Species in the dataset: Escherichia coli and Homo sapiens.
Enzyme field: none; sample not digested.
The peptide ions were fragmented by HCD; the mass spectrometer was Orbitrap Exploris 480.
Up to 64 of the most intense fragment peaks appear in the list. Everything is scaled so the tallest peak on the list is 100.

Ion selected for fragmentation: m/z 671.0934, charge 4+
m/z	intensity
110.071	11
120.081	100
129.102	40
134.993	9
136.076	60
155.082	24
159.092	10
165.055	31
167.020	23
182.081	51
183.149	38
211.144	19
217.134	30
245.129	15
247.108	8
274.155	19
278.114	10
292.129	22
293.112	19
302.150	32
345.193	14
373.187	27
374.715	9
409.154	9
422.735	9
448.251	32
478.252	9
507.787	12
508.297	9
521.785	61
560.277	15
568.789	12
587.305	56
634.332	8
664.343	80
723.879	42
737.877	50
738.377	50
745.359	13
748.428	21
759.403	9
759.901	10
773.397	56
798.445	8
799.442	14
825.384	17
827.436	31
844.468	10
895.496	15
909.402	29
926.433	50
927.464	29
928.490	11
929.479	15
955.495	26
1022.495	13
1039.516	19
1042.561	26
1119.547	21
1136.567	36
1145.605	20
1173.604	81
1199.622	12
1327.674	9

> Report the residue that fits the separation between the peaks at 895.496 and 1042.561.
Measured gap 147.065 versus residue mass 147.068: a match to phenylalanine (F).

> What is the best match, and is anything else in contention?
PFPRLHFFMPGFAPLTSRGSQQY (secure, 99%)

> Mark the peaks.
imm. F 120.081
b(9) 1173.604
b(11)++ 664.343
b(8)++ 521.785
imm. Y 136.076
b(9)++ 587.305
b(13)++ 773.397
y(1) 182.081
y(8) 926.433
b(12)++ 13C 738.377
b(12)++ 737.877
internal-PL-CO 183.149
y(10) 1136.567
internal-PGF 302.150
b(7)++ 448.251
a(2) 217.134
y(8)-NH3 909.402
internal-PGFA 373.187
b(8) 1042.561
internal-PG 155.082
y(2)-H2O 292.129
b(6) 748.428
y(10)-NH3 1119.547
a(9) 1145.605
y(9) 1039.516
y(2)-NH3 293.112
internal-PL 211.144
y(7) 825.384
b(2) 245.129
y(10)-NH3++ 560.277
b(7) 895.496
y(9)-NH3 1022.495
y(10)++ 568.789
imm. H 110.071
b(11) 1327.674
b(6)++ 374.715
internal-PRLHFF 798.445